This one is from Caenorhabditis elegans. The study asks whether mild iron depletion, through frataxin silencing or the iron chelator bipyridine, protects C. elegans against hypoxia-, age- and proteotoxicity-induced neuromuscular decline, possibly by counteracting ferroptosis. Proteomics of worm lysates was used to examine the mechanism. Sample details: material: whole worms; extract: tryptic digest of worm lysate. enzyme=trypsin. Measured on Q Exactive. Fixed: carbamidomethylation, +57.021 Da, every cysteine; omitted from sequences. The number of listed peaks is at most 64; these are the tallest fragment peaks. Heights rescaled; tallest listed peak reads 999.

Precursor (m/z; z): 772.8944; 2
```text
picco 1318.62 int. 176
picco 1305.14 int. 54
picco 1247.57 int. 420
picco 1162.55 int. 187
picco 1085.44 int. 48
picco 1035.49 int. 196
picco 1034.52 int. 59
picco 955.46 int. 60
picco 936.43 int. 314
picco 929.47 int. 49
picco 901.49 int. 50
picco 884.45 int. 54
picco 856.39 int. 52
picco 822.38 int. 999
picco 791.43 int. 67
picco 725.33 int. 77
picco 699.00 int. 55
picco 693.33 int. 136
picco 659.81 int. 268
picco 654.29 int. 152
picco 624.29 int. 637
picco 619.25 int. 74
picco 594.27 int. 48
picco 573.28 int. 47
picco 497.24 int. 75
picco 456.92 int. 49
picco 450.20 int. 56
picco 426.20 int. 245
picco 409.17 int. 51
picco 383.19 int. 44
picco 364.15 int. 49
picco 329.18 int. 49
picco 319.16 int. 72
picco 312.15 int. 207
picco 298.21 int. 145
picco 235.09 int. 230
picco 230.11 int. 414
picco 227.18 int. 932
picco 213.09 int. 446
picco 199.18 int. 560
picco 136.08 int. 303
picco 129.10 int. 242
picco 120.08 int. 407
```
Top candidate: LLAPDVNPAGFMDGK, 0.99
Modified residues: none | Calculated mass: 1543.7705 Da | Precursor mass error: +2.4 ppm | Share of listed intensity explained: 75% | Backbone bonds with an ion: 9 of 14 | Species: Caenorhabditis elegans | Order taken from the database: P4-D5, G10-F11, D13-K15
Assignments:
```text
picco 1318.62 int. 176 = y13
picco 1305.14 int. 54 = unassigned
picco 1247.57 int. 420 = y12
picco 1162.55 int. 187 = unassigned
picco 1085.44 int. 48 = unassigned
picco 1035.49 int. 196 = y10
picco 1034.52 int. 59 = unassigned
picco 955.46 int. 60 = unassigned
picco 936.43 int. 314 = y9
picco 929.47 int. 49 = unassigned
picco 901.49 int. 50 = unassigned
picco 884.45 int. 54 = unassigned
picco 856.39 int. 52 = unassigned
picco 822.38 int. 999 = y8
picco 791.43 int. 67 = unassigned
picco 725.33 int. 77 = y7
picco 699.00 int. 55 = unassigned
picco 693.33 int. 136 = unassigned
picco 659.81 int. 268 = y13++
picco 654.29 int. 152 = y6
picco 624.29 int. 637 = y12++
picco 619.25 int. 74 = PAGFMD internal
picco 594.27 int. 48 = unassigned
picco 573.28 int. 47 = unassigned
picco 497.24 int. 75 = unassigned
picco 456.92 int. 49 = unassigned
picco 450.20 int. 56 = y4
picco 426.20 int. 245 = PDVN internal
picco 409.17 int. 51 = unassigned
picco 383.19 int. 44 = APDV internal
picco 364.15 int. 49 = unassigned
picco 329.18 int. 49 = unassigned
picco 319.16 int. 72 = y3
picco 312.15 int. 207 = PDV internal
picco 298.21 int. 145 = b3
picco 235.09 int. 230 = unassigned
picco 230.11 int. 414 = unassigned
picco 227.18 int. 932 = b2
picco 213.09 int. 446 = PD internal
picco 199.18 int. 560 = a2
picco 136.08 int. 303 = unassigned
picco 129.10 int. 242 = y1-H2O
picco 120.08 int. 407 = imm F
```